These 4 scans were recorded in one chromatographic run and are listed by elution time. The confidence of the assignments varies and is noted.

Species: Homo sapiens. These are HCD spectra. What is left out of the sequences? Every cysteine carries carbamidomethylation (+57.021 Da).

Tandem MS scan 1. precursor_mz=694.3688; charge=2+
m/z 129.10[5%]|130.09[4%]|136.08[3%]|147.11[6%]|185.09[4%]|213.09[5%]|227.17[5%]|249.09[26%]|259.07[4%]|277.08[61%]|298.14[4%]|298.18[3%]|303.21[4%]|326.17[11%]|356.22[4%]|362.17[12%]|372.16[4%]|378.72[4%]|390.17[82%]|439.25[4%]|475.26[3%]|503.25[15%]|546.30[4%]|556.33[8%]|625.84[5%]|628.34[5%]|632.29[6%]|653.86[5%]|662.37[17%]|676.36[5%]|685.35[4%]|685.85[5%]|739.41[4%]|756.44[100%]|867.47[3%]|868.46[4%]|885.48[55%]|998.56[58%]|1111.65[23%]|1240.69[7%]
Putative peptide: M(ox)ELLEPLNERK
Estimated confidence: 99%
PTMs: oxidation on M1 | Molecular formula: C59H102N16O20S
Fragment ions: y6 = 756.44, b3 = 390.17, b2 = 277.08, y8 = 998.56, y7 = 885.48, a2 = 249.09, y9 = 1111.65, parent-CH4SO 2+ = 662.37, b4 = 503.25, a3 = 362.17, b3-CH4SO = 326.17, y9 2+ = 556.33, y10 = 1240.69, y1 = 147.11, b5 = 632.29, y1-H2O = 129.10, b2-CH4SO = 213.09, LL internal = 227.17, parent-NH3 2+ = 685.85, parent-H2O 2+ = 685.35, y6-NH3 = 739.41, y4 = 546.30, y6 2+ = 378.72, b2-H2O = 259.07, b4-CH4SO = 439.25, b3-H2O = 372.16, ELL internal = 356.22, y2 = 303.21, y1-NH3 = 130.09, y7-H2O = 867.47, a4 = 475.26

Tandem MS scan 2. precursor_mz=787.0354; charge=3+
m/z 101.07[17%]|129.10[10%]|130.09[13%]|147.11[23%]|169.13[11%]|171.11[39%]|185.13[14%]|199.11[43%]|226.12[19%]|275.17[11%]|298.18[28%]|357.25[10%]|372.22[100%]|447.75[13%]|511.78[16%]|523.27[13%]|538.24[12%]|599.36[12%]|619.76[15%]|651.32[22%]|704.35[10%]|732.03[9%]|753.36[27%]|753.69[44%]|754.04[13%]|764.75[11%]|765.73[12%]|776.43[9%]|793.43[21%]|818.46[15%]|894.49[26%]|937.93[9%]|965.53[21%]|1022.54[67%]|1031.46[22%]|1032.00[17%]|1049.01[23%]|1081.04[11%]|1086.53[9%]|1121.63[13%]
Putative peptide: PVSCFNIQ(deam)MCVGATGHNIPQK
Estimated confidence: 45%
Other candidates: PVSCFN(deam)IQMCVGATGHNIPQK (45%)
Fragment ions, assuming the first: y3 = 372.22, y10 = 1022.54, y8 = 894.49, y1 = 147.11, y7 = 793.43, y9 = 965.53, PQ internal = 226.12, imm(Q) = 101.07, y10 2+ = 511.78, y11 = 1121.63, y1-NH3 = 130.09, y8 2+ = 447.75, y5 = 599.36, a2 = 169.13, y2 = 275.17, y1-H2O = 129.10, b17 2+ = 937.93

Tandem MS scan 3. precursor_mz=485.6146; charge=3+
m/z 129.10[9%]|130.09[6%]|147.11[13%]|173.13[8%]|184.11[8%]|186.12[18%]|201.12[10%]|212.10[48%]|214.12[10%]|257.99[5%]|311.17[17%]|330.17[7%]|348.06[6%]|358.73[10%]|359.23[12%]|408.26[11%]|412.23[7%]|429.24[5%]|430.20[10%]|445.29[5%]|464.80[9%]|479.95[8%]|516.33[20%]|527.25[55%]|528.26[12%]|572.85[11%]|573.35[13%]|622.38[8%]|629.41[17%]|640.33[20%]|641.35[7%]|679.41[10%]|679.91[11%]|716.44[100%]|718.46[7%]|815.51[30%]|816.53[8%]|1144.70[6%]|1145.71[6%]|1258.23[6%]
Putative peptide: PNVTDIVSIARAAK
Estimated confidence: 99%
PTMs: none | Molecular formula: C63H111N19O20
Fragment ions: y7 = 716.44, b5 = 527.25, b2 = 212.10, y8 = 815.51, y5 = 516.33, b6 = 640.33, NV-CO internal = 186.12, y6 = 629.41, b3 = 311.17, y11 2+ isotope = 573.35, y1 = 147.11, y8 2+ = 408.26, y11 2+ = 572.85, y7 2+ = 358.73, y2-NH3 = 201.12, NV internal = 214.12, y1-H2O = 129.10, y9 2+ = 464.80, y12 2+ = 622.38, a2 = 184.11, TDI internal = 330.17, b4 = 412.23, y1-NH3 = 130.09, y4 = 445.29, VTDI internal = 429.24

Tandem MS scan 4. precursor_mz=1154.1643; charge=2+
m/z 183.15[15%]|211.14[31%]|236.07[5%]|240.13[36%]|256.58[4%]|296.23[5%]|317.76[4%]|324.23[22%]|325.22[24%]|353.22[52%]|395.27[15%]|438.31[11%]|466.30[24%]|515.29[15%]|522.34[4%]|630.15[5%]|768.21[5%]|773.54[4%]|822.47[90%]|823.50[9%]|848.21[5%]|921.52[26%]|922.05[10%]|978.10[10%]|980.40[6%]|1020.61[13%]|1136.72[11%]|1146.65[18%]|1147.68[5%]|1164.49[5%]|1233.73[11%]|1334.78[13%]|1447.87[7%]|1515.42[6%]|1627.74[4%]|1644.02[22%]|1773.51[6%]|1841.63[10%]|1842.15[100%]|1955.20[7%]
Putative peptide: AAPIIPTPVLTSPGAVPPLPSPSK
Estimated confidence: 90%
PTMs: none | Molecular formula: C108H179N25O30
Fragment ions: y8 = 822.47, b4 = 353.22, b3 = 240.13, y9 = 921.52, b5 = 466.30, a4 = 325.22, PII internal = 324.23, y12 = 1146.65, APII internal = 395.27, y5 = 515.29, a5 = 438.31